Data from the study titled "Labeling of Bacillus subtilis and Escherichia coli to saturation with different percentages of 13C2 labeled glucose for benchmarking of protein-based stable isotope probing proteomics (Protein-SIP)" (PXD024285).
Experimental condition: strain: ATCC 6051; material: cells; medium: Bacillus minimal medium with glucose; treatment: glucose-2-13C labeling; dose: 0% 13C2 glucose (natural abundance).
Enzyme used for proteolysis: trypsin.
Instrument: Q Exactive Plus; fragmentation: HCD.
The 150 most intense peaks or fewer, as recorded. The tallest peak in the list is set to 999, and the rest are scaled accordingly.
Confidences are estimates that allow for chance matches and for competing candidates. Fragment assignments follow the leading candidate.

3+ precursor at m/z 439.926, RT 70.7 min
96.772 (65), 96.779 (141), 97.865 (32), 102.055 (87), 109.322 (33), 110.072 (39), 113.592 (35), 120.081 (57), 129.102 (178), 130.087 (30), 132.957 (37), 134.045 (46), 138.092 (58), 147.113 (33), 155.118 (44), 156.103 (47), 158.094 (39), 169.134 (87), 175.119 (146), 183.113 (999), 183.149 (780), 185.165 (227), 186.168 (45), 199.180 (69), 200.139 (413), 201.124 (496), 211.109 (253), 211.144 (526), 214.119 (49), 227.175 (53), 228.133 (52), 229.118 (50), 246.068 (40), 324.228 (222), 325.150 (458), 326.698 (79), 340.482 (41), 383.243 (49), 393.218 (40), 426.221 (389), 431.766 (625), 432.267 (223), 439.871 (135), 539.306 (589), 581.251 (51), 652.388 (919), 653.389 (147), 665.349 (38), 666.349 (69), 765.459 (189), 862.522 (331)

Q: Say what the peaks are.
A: a1 (102.055), imm(H) (110.072), y1-NH3 (158.094), y1 (175.119), int. LP-CO (183.149), int. II-CO (199.180), int. NL-CO (200.139), a2 (201.124), b2-H2O (211.109), int. LP (211.144), int. VN (214.119), int. II (227.175), int. NL (228.133), b2 (229.118), int. LPI (324.228), b3-H2O (325.150), y5++ (326.698), y6++ (383.243), y3 (426.221), y7++ (431.766), y7++ isotope (432.267), y4 (539.306), y5 (652.388), y5 isotope (653.389), y7 (862.522)

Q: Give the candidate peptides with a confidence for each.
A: {"EVNLPIIIHNR": "99%"}

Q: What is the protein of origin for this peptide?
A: Uncharacterized metal-dependent hydrolase YabD (yabD, P37545, Bacillus subtilis), residues 120 to 130.